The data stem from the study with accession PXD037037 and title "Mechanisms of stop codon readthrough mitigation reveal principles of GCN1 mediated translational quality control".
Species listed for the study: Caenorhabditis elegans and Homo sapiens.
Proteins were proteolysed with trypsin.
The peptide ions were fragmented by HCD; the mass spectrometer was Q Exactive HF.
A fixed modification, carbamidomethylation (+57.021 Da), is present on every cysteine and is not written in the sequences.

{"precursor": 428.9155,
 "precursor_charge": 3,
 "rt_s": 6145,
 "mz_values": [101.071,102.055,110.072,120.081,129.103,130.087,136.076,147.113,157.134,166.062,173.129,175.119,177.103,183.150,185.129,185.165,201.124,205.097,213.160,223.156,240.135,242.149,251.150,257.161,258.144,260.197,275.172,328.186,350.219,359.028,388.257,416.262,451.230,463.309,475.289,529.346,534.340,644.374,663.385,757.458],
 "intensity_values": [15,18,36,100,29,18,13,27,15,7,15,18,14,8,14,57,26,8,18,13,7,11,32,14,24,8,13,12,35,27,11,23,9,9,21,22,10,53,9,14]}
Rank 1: VIHLAEFSLQK (high)
Elemental formula: C60H97N15O16 | Calculated mass: 1283.7238 Da | Matched intensity: 71% | Cleavages seen: 8 of 10 | Source protein: Acyl-coenzyme A thioesterase 8 (CELE_Y87G2A.2, Q9U1Q5) | Protein positions: 95-105
Marked peaks: 147.113 [y1]; 275.172 [y2]; 388.257 [y3]; 475.289 [y4]; 213.160 [b2]; 350.219 [b3]; 534.340 [b5]; 663.385 [b6]; 129.103 [y1-H2O]; 130.087 [y1-NH3]; 257.161 [y2-H2O]; 258.144 [y2-NH3]; 185.165 [a2]; 157.134 [int(LA-CO)]; 173.129 [int(SL-CO)]; 185.129 [int(LA)]; 201.124 [int(SL)]; 223.156 [int(IH-CO)]; 242.149 [int(LQ)]; 251.150 [int(IH)]; 451.230 [int(HLAE)]; 101.071 [Q immonium]; 102.055 [E immonium]; 110.072 [H immonium]; 120.081 [F immonium]